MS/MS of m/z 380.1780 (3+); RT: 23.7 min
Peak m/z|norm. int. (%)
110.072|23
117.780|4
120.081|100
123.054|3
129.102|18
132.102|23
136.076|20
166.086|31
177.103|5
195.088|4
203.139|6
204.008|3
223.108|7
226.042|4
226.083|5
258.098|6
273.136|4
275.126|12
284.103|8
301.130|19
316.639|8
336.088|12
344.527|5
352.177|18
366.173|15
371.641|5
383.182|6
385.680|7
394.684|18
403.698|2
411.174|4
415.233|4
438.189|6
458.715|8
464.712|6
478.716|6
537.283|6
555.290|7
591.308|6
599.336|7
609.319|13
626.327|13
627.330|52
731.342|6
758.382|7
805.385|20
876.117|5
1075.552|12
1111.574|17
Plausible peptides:
  YHHHGVGQGF: almost certain
Mods: none; Theoretical neutral mass: 1137.5104 Da; Precursor error: +1.5 ppm; Share of listed intensity explained: 48%; Backbone bonds with an ion: 7 of 9; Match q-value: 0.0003; Protein match: 1,4-alpha-glucan-branching enzyme (GBE1, Q04446); Location: 364-373; Protein's organism: Homo sapiens
Ion assignments:
166.086  y1
223.108  y2
301.130  b2
438.189  b3
316.639  b5^2+
731.342  b6
366.173  b6^2+
394.684  b7^2+
458.715  b8^2+
385.680  b7-H2O^2+
478.716  b9-NH3^2+
273.136  a2
195.088  int. HG
275.126  int. HH
110.072  immonium H
120.081  immonium F
136.076  immonium Y

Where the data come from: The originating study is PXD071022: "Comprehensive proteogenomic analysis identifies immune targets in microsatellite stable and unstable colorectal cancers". This one is from Homo sapiens. Sample conditions: material: primary tumor tissue (colon); clinical group: colorectal adenocarcinoma; extract: HLA class I peptides (W6/32 immunoprecipitation). The experiment did not involve protease digestion of the sample. Acquisition was done on Orbitrap Ascend.